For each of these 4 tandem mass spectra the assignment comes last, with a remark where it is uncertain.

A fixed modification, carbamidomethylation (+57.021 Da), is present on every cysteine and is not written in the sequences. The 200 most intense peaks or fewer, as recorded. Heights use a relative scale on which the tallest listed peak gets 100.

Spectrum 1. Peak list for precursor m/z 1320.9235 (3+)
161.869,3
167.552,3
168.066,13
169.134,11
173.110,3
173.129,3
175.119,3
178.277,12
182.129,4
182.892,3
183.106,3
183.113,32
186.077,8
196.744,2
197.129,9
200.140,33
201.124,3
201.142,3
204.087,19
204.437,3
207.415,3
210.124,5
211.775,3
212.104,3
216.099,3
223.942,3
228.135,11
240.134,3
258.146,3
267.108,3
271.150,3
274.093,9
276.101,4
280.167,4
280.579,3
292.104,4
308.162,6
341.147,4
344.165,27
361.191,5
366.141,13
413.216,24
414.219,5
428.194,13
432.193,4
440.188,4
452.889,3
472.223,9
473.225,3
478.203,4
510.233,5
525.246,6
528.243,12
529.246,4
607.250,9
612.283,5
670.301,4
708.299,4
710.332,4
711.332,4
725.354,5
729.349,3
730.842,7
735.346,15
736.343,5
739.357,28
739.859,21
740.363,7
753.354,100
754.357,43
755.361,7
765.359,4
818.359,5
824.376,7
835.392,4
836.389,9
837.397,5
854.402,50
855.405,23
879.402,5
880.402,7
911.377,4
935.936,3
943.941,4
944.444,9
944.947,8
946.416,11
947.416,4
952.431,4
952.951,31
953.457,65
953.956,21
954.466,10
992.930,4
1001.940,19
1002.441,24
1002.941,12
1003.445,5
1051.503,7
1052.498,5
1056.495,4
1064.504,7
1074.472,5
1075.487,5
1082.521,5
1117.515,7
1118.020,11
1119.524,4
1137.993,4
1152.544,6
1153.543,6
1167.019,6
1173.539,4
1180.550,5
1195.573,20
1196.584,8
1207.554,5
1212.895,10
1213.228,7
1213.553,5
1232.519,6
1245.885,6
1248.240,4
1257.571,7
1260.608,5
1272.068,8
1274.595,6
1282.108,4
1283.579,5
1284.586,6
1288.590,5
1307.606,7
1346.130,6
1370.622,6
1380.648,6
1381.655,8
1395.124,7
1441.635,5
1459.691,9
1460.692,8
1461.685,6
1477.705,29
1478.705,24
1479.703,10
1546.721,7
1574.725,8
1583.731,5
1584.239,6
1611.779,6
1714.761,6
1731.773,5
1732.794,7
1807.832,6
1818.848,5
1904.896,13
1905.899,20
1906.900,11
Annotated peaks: nothing assigned
Ranking: no reliable match
Measured neutral mass: 3959.749 Da

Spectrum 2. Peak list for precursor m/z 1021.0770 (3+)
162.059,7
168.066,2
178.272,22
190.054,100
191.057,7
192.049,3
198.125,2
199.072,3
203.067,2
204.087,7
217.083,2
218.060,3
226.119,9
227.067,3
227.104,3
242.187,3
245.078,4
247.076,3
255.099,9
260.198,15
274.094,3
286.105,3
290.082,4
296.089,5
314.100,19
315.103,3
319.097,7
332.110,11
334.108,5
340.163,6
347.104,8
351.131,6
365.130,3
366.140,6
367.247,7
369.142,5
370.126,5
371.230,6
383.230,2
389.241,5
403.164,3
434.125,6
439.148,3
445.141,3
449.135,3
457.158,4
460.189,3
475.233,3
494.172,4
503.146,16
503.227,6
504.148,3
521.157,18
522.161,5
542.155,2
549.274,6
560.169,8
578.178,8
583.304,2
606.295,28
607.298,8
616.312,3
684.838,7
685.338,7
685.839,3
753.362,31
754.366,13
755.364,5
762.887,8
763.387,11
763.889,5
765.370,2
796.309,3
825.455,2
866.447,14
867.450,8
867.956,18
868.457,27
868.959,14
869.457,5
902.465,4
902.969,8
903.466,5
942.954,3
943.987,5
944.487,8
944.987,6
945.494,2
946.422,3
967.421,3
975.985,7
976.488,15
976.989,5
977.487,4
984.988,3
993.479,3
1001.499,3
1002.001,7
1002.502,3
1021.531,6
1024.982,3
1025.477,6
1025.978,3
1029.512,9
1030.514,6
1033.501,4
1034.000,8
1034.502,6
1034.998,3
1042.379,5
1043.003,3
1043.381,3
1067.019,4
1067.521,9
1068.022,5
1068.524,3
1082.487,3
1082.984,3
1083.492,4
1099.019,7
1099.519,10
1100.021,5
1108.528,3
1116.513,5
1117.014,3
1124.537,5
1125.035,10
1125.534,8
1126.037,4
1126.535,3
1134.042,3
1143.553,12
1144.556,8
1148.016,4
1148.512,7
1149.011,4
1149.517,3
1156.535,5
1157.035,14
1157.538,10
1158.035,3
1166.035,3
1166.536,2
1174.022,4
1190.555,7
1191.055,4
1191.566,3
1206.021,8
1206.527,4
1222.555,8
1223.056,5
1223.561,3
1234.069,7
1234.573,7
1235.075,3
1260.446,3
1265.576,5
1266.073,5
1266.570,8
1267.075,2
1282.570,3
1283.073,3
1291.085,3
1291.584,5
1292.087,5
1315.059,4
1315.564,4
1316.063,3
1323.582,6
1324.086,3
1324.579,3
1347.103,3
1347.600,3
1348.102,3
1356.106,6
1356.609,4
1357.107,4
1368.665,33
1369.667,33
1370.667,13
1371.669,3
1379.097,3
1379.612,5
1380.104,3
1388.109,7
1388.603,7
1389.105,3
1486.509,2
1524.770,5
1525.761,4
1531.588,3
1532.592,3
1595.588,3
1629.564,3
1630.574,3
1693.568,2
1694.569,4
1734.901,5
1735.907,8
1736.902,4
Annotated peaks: 260.198 (y2 +LK), 389.241 (y3 +E), 549.274 (y4 +C), 606.295 (y5 +G), 753.362 (y6 +F), 866.447 (y7 +L), 1029.512 (y8 +Y), 1143.553 (y9 +N), 1368.665 (y11 +PQ), 684.838 (y11++), 1524.770 (y12 +R), 762.887 (y12++), 1734.901 (y14 +PL), 867.956 (y14++), 1024.982 (y16++ +M(ox)S(ph)), 1082.487 (y17++ +D), 1148.016 (y18++ +M), 190.054 (b1 +(ac)-M(ox)), 319.097 (b2 +E), 434.125 (b3 +D), 521.157 (b4 +S), 1693.568 (b13), 242.187 (y2-H2O), 371.230 (y3-H2O), 902.465 (y15-H3PO4++), 975.985 (y16-H3PO4++), 1033.501 (y17-H3PO4++), 1099.019 (y18-H3PO4++), 1156.535 (y19-H3PO4++), 1265.576 (y21-H3PO4++), 255.099 (b2-CH4SO), 370.126 (b3-CH4SO), 457.158 (b4-CH4SO), 503.146 (b4-H2O), 1595.588 (b13-H3PO4), 1629.564 (b13-CH4SO), 162.059 (a1), 198.125 (internal-PQ-CO), 203.067 (internal-DS), 217.083 (internal-ED-CO), 218.060 (internal-GC), 226.119 (internal-PQ), 227.067 (internal-ED-H2O), 245.078 (internal-ED), 247.076 (internal-MD), 290.082 (internal-CE), 314.100 (internal-EDS-H2O), 332.110 (internal-EDS), 334.108 (internal-DSM), 340.163 (internal-PQN), 347.104 (internal-GCE), 365.130 (internal-FGC), 367.247 (internal-PLR), 403.164 (internal-CEL), 449.135 (internal-DSMD), 460.189 (internal-GCEL), 494.172 (internal-FGCE), 503.227 (internal-PQNY), 616.312 (internal-PQNYL), 763.387 (internal-PQNYLF), 191.057 (b1 iso1), 315.103 (internal-EDS-H2O iso1), 504.148 (b4-H2O iso1), 522.161 (b4 iso1), 607.298 (y5 iso1), 685.338 (y11++ iso1), 685.839 (y11++ iso2), 754.366 (y6 iso1), 755.364 (y6 iso2), 867.450 (y7 iso1), 868.457 (y14++ iso1), 868.959 (y14++ iso2), 869.457 (y14++ iso3), 902.969 (y15-H3PO4++ iso1), 903.466 (y15-H3PO4++ iso2), 976.488 (y16-H3PO4++ iso1), 976.989 (y16-H3PO4++ iso2), 977.487 (y16-H3PO4++ iso3), 1025.477 (y16++ iso1), 1025.978 (y16++ iso2), 1030.514 (y8 iso1), 1034.000 (y17-H3PO4++ iso1), 1034.502 (y17-H3PO4++ iso2), 1034.998 (y17-H3PO4++ iso3), 1082.984 (y17++ iso1), 1083.492 (y17++ iso2), 1099.519 (y18-H3PO4++ iso1), 1100.021 (y18-H3PO4++ iso2), 1144.556 (y9 iso1), 1148.512 (y18++ iso1), 1149.011 (y18++ iso2), 1149.517 (y18++ iso3), 1157.035 (y19-H3PO4++ iso1), 1157.538 (y19-H3PO4++ iso2), 1158.035 (y19-H3PO4++ iso3), 1266.073 (y21-H3PO4++ iso1), 1266.570 (y21-H3PO4++ iso2), 1267.075 (y21-H3PO4++ iso3), 1369.667 (y11 iso1), 1370.667 (y11 iso2), 1371.669 (y11 iso3), 1525.761 (y12 iso1), 1630.574 (b13-CH4SO iso1), 1694.569 (b13 iso1), 1735.907 (y14 iso1), 1736.902 (y14 iso2)
Ranking:
* (ac)-M(ox)EDSMDMDM(ox)S(ph)PLRPQNYLFGCELK (0.98)
Matched intensity: 68%
Measured neutral mass: 3060.209 Da
Residues the ladder does not order: M5-D6, M9-S10, P11-L12, P14-Q15, L23-K24

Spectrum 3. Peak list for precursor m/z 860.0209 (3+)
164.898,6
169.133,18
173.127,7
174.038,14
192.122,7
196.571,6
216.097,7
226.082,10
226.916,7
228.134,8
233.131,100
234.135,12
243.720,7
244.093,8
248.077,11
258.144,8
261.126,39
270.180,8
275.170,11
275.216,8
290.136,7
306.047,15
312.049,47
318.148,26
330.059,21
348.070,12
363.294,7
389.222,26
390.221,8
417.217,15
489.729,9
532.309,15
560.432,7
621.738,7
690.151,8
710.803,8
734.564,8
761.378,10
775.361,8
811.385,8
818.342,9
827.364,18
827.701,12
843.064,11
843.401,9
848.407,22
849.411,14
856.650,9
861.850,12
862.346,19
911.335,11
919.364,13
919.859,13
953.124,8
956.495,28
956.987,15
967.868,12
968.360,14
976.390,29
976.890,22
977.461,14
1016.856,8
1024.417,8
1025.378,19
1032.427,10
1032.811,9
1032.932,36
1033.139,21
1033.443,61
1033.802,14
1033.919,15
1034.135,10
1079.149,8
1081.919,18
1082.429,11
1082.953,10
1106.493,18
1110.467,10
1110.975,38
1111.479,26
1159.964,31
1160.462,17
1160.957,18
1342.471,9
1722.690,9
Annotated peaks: 275.170 (y2 +QK), 532.309 (y4 +EK), 761.378 (y6 +ND), 848.407 (y7 +S), 977.461 (y8 +E), 1106.493 (y9 +E), 967.868 (y16++), 261.126 (b2 +M(ox)I), 318.148 (b3 +G), 417.217 (b4 +V), 258.144 (y2-NH3), 818.342 (y14-H3PO4++), 1722.690 (y15-H3PO4), 861.850 (y15-H3PO4++), 1032.427 (y18-H3PO4++), 1110.467 (y20-H3PO4++), 233.131 (a2), 389.222 (a4), 827.364 (precursor-H3PO4+++), 270.180 (internal-IGV), 234.135 (a2 iso1), 390.221 (a4 iso1), 827.701 (precursor-H3PO4+++ iso1), 849.411 (y7 iso1), 862.346 (y15-H3PO4++ iso1), 968.360 (y16++ iso1)
Ranking:
* M(ox)IGVLNNSS(ph)ESDEEESNDEKQK (0.45)
* M(ox)IGVLNNSSES(ph)DEEESNDEKQK (0.40)
* M(ox)IGVLNNS(ph)SESDEEESNDEKQK (0.15)
Positional isomers that this scan does not fully resolve.
Measured neutral mass: 2577.041 Da

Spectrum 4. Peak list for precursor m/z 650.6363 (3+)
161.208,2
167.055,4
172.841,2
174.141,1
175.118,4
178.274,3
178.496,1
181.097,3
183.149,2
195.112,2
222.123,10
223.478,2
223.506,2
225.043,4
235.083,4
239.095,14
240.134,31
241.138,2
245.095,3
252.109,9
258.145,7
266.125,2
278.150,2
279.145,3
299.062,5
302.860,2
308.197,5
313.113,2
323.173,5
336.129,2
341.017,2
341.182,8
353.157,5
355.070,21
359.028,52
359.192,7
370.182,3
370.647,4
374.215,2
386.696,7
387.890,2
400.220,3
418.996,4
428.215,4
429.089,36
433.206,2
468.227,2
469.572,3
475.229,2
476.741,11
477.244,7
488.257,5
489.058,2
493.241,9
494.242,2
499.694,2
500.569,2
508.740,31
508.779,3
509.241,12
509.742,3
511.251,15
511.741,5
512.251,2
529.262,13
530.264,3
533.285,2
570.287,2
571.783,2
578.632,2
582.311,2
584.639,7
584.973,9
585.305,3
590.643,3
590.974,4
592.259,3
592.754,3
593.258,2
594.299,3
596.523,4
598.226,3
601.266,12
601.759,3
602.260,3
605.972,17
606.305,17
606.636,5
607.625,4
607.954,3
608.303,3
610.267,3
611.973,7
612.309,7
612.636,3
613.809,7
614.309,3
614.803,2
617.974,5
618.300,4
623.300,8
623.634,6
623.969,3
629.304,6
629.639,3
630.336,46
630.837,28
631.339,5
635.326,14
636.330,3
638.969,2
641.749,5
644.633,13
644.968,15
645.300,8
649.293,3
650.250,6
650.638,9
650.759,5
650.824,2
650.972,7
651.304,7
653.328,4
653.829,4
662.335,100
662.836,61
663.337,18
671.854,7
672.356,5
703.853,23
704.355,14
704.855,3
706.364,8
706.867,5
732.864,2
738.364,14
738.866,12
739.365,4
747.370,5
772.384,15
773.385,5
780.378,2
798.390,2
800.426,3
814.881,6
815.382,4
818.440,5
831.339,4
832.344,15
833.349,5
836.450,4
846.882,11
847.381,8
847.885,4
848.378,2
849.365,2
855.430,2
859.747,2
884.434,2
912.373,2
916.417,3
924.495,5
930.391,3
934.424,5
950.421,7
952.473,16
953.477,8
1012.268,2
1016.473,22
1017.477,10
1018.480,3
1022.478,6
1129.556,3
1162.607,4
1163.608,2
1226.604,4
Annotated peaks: 175.118 (y1 +R), 374.215 (y3 +AQ), 488.257 (y4 +N), 635.326 (y5 +F), 772.384 (y6 +H), 386.696 (y6++), 1016.473 (y8 +PM(ox)), 508.740 (y8++), 1129.556 (y9 +L), 1226.604 (y10 +P), 613.809 (y10++), 662.335 (y11++ +P), 846.882 (y14++ +TST(ph)), 607.625 (y15+++ +K), 258.145 (b2 +EK), 359.192 (b3 +T), 934.424 (b8), 618.300 (y5-NH3), 855.430 (y7-CH4SO), 952.473 (y8-CH4SO), 476.741 (y8-CH4SO++), 1162.607 (y10-CH4SO), 630.336 (y11-CH4SO++), 703.853 (y12-H3PO4++), 747.370 (y13-H3PO4++), 814.881 (y14-CH4SO++), 240.134 (b2-H2O), 341.182 (b3-H2O), 428.215 (b4-H2O), 529.262 (b5-H3PO4), 836.450 (b8-H3PO4), 916.417 (b8-H2O), 617.974 (precursor-H3PO4+++), 629.304 (precursor-CH4SO+++), 644.633 (precursor-H2O+++), 650.638 (precursor+++), 308.197 (internal-PPL), 739.365 (internal-PLPM(ox)HF), 241.138 (b2-H2O iso1), 477.244 (y8-CH4SO++ iso1), 509.241 (y8++ iso1), 509.742 (y8++ iso2), 530.264 (b5-H3PO4 iso1), 607.954 (y15+++ iso1), 614.309 (y10++ iso1), 614.803 (y10++ iso2), 629.639 (precursor-CH4SO+++ iso1), 630.837 (y11-CH4SO++ iso1), 631.339 (y11-CH4SO++ iso2), 636.330 (y5 iso1), 644.968 (precursor-H2O+++ iso1), 645.300 (precursor-H2O+++ iso2), 650.972 (precursor+++ iso1), 651.304 (precursor+++ iso2), 662.836 (y11++ iso1), 663.337 (y11++ iso2), 704.355 (y12-H3PO4++ iso1), 704.855 (y12-H3PO4++ iso2), 773.385 (y6 iso1), 815.382 (y14-CH4SO++ iso1), 847.381 (y14++ iso1), 847.885 (y14++ iso2), 848.378 (y14++ iso3), 953.477 (y8-CH4SO iso1), 1017.477 (y8 iso1), 1018.480 (y8 iso2), 1163.608 (y10-CH4SO iso1)
Ranking:
* EKTST(ph)PPLPM(ox)HFNAQR (0.90)
* EKTS(ph)TPPLPM(ox)HFNAQR (0.10)
Positional isomers that this scan does not fully resolve.
Matched intensity: 55%
Measured neutral mass: 1948.887 Da
Residues the ladder does not order: S4-T5, P9-M10, A14-Q15

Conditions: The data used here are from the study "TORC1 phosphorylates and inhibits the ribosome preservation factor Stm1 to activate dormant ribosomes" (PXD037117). Organisms in this study: Saccharomyces cerevisiae and Homo sapiens. The mass spectrometer used for acquisition was Orbitrap Fusion Lumos.